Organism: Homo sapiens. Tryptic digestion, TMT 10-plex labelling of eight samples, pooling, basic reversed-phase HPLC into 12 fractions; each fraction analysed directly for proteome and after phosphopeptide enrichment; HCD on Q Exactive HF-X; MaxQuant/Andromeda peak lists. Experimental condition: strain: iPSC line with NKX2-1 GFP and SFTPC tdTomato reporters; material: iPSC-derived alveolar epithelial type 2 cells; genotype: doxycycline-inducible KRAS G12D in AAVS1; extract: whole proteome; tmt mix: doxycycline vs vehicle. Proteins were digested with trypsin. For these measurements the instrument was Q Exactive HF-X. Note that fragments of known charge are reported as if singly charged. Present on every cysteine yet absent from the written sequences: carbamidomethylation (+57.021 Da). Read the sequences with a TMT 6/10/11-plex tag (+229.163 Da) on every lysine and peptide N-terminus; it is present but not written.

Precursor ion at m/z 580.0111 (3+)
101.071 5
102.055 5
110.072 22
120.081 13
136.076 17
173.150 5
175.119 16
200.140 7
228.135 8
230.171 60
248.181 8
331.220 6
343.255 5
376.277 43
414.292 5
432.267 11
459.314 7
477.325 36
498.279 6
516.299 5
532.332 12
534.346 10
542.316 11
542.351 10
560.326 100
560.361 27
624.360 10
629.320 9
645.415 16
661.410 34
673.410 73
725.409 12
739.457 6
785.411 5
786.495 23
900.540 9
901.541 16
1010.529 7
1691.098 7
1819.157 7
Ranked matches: {"TTQIINITM[Oxidation]TK": "firm, 99%"}
Organism: Homo sapiens | Neutral mass: 1737.011 Da | Residues the ladder does not order: none
Annotated peaks:
ion	m/z
imm(Q)	101.07
internal IN-28	200.14
internal IN	228.14
whole tag	230.17
b1	331.22
y1	376.28
b2	432.27
y2-18	459.31
y2	477.33
a3	532.33
b3-18	542.32
b3	560.33
y3-64	560.36
y3	624.36
a4	645.42
y4-64	661.41
b4	673.41
y4	725.41
b5	786.50
b6	900.54